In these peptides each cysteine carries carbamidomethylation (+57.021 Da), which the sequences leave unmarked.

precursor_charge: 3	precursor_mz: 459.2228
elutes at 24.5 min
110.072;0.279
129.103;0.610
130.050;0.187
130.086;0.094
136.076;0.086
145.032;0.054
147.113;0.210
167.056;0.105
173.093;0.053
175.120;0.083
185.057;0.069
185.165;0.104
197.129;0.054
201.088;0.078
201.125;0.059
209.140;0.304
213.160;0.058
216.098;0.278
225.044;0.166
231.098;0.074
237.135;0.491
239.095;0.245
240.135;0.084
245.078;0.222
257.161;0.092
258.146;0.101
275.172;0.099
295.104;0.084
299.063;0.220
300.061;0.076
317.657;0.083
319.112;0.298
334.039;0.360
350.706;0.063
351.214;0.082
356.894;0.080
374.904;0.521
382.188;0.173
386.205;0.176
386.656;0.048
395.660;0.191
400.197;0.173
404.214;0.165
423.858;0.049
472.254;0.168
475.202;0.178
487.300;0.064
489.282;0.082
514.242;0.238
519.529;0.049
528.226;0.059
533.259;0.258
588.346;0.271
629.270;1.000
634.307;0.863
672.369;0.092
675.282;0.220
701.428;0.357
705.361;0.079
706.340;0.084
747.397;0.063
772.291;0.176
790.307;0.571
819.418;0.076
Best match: HVYNN[+0.9840]LTEEQK - strong, 95%
PTMs: deamidation on N5
Monoisotopic mass: 1374.6416 Da
Explained intensity: 46%
Bonds covered: 9 of 10
Protein match: CXADR-like membrane protein (CLMP, Q9H6B4)
Location: 70-80
Neutral mass: 1374.647 Da
Labelled peaks: y1 = 147.113, y2 = 275.172, y3 = 404.214, y4 = 533.259, y5 = 634.307, y5(2+) = 317.657, y6 = 747.397, b2 = 237.135, b3 = 400.197, b4 = 514.242, b5 = 629.270, y1-H2O = 129.103, y1-NH3 = 130.086, y2-H2O = 257.161, y2-NH3 = 258.146, y3-H2O = 386.205, b3-H2O = 382.188, a2 = 209.140, TE internal = 231.098, immonium H = 110.072, immonium Y = 136.076

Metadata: Sampled organism(s): Homo sapiens. Proteins were proteolysed with trypsin. Acquired with HCD fragmentation.